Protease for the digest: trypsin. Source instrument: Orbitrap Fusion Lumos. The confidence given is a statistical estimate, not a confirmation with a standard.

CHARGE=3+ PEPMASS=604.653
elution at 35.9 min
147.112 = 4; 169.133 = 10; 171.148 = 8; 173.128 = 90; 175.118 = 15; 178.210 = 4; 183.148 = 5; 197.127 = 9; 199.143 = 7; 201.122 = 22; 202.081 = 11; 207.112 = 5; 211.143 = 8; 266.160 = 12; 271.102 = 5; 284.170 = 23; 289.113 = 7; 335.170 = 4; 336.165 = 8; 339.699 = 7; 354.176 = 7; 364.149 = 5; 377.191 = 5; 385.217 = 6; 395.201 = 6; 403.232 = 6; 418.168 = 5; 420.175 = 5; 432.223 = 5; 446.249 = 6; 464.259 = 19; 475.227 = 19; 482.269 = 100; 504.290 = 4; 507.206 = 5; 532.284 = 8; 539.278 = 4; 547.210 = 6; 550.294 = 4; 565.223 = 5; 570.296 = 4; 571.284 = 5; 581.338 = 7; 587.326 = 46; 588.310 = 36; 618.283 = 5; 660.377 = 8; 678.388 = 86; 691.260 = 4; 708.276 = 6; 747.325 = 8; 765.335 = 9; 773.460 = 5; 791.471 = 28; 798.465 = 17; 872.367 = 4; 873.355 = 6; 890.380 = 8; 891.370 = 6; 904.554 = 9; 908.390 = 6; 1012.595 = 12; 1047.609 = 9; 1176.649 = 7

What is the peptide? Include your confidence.
  TVSNSFEE(+14.02)ILPVPTHK (0.90)

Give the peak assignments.
147.112 y1
284.170 y2
385.217 y3
482.269 y4
581.338 y5
678.388 y6
339.699 y6^2+
791.471 y7
904.554 y8
1047.609 y9
1176.649 y10
201.122 b2
765.335 b7
908.390 b8
266.160 y2-H2O
464.259 y4-H2O
660.377 y6-H2O
773.460 y7-H2O
618.283 b6-H2O
747.325 b7-H2O
890.380 b8-H2O
891.370 b8-NH3
173.128 a2
169.133 int PV-CO
183.148 int LP-CO
197.127 int PV
202.081 int SN
211.143 int LP
271.102 int SNS-H2O
289.113 int SNS
336.165 int PTH
364.149 int SFE
420.175 int FEE(+14.02)
507.206 int SFEE(+14.02)
532.284 int PVPTH

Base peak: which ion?
Ion: y4. m/z: 482.269. Corresponds to the last 4 residues (PTHK), charge 1+.

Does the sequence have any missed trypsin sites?
The peptide contains none.

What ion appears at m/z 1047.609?
What appears at m/z 1047.609 is y9, namely the last 9 residues (EILPVPTHK), charge 1+.